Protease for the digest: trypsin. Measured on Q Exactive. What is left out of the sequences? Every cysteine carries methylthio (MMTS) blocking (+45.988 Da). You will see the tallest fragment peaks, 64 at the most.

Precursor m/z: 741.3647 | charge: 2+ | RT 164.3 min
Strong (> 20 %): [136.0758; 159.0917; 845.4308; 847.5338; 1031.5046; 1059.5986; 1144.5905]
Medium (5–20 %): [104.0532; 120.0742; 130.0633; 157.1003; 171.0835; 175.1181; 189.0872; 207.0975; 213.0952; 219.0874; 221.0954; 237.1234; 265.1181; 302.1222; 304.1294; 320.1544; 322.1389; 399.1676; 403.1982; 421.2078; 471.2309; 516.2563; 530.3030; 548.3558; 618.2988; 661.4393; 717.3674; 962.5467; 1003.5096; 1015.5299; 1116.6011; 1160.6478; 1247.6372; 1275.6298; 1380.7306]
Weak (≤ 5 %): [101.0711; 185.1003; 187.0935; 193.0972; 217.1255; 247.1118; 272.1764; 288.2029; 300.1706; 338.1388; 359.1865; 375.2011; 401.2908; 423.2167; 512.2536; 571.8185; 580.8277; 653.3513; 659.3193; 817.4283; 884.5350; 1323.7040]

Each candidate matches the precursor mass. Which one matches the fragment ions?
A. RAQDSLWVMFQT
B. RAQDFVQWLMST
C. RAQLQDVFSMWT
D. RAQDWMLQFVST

Which one? B, RAQDFVQWLMST.

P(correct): 99%
Annotation:
m/z 101.07: immonium Q
m/z 104.05: immonium M
m/z 159.09: immonium W
m/z 189.09: y2-H2O
m/z 207.10: y2
m/z 338.14: y3
m/z 359.19: b6^2
m/z 375.20: internal FVQ
m/z 423.22: b7^2
m/z 471.23: b4
m/z 516.26: b8^2
m/z 618.30: b5
m/z 717.37: b6
m/z 817.43: a7
m/z 845.43: b7
m/z 1003.51: a8
m/z 1031.50: b8
m/z 1116.60: a9
m/z 1144.59: b9
m/z 1247.64: a10
m/z 1275.63: b10